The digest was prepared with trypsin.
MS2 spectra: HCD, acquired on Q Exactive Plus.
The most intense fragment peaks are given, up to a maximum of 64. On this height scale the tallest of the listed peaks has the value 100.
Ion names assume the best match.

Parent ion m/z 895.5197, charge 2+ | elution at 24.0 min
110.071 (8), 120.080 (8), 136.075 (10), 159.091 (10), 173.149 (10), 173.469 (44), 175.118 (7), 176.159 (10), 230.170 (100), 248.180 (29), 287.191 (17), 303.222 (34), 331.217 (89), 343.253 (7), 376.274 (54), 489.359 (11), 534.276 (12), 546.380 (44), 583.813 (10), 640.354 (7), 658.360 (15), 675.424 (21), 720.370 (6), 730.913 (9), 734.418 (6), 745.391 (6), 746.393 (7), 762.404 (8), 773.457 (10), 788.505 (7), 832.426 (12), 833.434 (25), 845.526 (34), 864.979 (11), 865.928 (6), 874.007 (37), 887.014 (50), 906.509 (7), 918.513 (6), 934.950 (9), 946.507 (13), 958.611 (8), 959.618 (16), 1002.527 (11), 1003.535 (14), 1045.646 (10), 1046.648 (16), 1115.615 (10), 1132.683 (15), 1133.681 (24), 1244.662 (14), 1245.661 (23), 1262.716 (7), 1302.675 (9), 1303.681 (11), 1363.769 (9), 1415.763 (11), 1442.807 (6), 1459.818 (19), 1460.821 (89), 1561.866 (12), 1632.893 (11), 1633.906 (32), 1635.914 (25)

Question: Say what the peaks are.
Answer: y1 +K(+229.16) 376.274; y2 +L 489.359; y3 +G 546.380; y4 +E 675.424; y5 +L 788.505; y6 +G 845.526; y7 +L 958.611; y8 +S 1045.646; y9 +S 1132.683; y12 +PTE 1459.818; b1 +(+229.16)-T 331.217; b4 +PTE 658.360; b5 +S 745.391; b6 +S 832.426; b8 +LG 1002.527; b9 +L 1115.615; b10 +E 1244.662; b4-H2O 640.354; a1 303.222; intact tag 230.170

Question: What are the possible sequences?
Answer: (+229.16)-TPTESSLGLEGLK(+229.16) [near certain, 99%]

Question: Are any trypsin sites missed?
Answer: No site was missed.

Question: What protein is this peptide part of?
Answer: Ornithine carbamoyltransferase, mitochondrial (CTHT_0008700, G0S045, Chaetomium thermophilum), residues 186 to 198.

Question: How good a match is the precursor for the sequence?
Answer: We calculate m/z 895.5192, so the error is +0.5 ppm.